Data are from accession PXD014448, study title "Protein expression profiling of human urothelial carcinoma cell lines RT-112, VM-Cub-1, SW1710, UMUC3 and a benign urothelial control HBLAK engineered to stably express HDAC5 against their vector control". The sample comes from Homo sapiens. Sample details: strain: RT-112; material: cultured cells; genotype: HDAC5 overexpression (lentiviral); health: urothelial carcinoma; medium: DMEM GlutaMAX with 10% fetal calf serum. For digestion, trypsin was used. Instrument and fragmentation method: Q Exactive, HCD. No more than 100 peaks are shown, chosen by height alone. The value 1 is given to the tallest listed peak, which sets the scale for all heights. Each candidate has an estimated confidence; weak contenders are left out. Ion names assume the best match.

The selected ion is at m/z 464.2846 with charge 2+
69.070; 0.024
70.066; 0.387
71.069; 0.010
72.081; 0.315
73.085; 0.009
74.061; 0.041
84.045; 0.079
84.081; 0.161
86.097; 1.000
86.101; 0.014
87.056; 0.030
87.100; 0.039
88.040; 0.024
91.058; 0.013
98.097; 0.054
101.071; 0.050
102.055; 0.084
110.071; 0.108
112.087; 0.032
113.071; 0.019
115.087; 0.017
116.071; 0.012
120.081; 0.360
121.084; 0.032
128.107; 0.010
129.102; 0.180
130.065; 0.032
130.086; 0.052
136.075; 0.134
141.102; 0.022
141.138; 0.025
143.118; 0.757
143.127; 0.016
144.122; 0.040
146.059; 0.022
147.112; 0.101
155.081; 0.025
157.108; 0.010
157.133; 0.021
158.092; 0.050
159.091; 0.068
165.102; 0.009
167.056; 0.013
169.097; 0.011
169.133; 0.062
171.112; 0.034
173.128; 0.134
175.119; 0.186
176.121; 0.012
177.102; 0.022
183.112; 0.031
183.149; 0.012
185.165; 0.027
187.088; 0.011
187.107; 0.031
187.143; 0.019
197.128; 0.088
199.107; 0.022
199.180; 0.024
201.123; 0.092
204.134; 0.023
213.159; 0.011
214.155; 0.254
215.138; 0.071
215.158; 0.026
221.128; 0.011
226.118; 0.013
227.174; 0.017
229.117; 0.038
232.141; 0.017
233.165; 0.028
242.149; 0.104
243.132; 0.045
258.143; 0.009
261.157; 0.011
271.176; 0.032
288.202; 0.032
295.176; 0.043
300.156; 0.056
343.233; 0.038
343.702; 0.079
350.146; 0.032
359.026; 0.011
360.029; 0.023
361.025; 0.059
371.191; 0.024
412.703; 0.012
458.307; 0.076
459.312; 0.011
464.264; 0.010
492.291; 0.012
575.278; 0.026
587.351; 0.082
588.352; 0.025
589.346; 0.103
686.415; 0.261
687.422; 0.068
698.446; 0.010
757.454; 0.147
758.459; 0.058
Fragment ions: 175.12 y1 +R, 288.20 y2 +L, 458.31 y4 +AV, 587.35 y5 +E, 686.42 y6 +V, 757.45 y7 +A, 171.11 b1 +(+57.02)-L, 242.15 b2 +A, 157.11 y1-H2O, 158.09 y1-NH3, 271.18 y2-NH3, 143.12 a1, 214.16 a2, 185.17 int VL-CO, 201.12 int VE-CO, 213.16 int VL, 229.12 int VE, 300.16 int AVE, 371.19 int AVEA, 72.08 imm(V), 84.05 imm(E-H2O), 86.10 imm(L/I), 102.06 imm(E), 112.09 imm(R-NH3), 73.09 imm(V) isotope, 87.10 imm(L/I) isotope, 144.12 a1 isotope, 176.12 y1 isotope, 215.16 a2 isotope, 459.31 y4 isotope, 588.35 y5 isotope, 687.42 y6 isotope, 758.46 y7 isotope
Proposed sequence: (+57.02)-LAVEAVLR (highly likely, 90%)
Molecular formula: C41H74N12O12
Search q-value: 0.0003
Source protein: T-complex protein 1 subunit beta (CCT2, P78371)
Residues: 182-189
Taxon: Homo sapiens
Observed mass: 926.555 Da
Residues whose order the peaks leave open: A5-V6